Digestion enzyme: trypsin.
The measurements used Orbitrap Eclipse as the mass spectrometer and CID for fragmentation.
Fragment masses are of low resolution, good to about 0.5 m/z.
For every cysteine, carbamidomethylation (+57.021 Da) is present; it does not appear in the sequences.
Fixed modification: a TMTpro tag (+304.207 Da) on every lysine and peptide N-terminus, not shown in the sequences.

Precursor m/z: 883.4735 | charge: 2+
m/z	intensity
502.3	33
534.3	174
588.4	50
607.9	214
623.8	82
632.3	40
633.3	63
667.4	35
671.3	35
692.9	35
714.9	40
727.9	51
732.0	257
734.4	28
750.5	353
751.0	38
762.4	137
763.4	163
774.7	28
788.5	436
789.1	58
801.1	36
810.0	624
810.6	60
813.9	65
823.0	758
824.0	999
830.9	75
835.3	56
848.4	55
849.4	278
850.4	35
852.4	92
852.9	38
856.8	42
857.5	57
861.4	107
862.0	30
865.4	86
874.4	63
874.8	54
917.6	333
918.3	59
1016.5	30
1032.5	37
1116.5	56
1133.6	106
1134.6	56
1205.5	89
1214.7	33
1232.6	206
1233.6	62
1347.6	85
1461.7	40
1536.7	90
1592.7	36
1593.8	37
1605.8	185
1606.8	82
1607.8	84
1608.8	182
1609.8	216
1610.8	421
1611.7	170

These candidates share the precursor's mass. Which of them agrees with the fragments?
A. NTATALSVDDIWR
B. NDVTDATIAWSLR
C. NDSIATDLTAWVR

NDVTDATIAWSLR, candidate B. Match counts for b and y ions: 5 for A, 11 for B and 7 for C.

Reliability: 99%
Ion assignments: y5 at 632.3, y8 +ATI at 917.6, y9 +D at 1032.5, y10 +T at 1133.6, y11 +V at 1232.6, y12 +D at 1347.6, b2 +ND at 534.3, b3 +V at 633.3, b4 +T at 734.4, b5 +D at 849.4, b8 +ATI at 1134.6, b9 +A at 1205.5, y11-H2O at 1214.7, y11-H2O++ at 607.9, b11-NH3 at 1461.7, precursor-H2O++ at 874.4, b5 iso1 at 850.4, y11 iso1 at 1233.6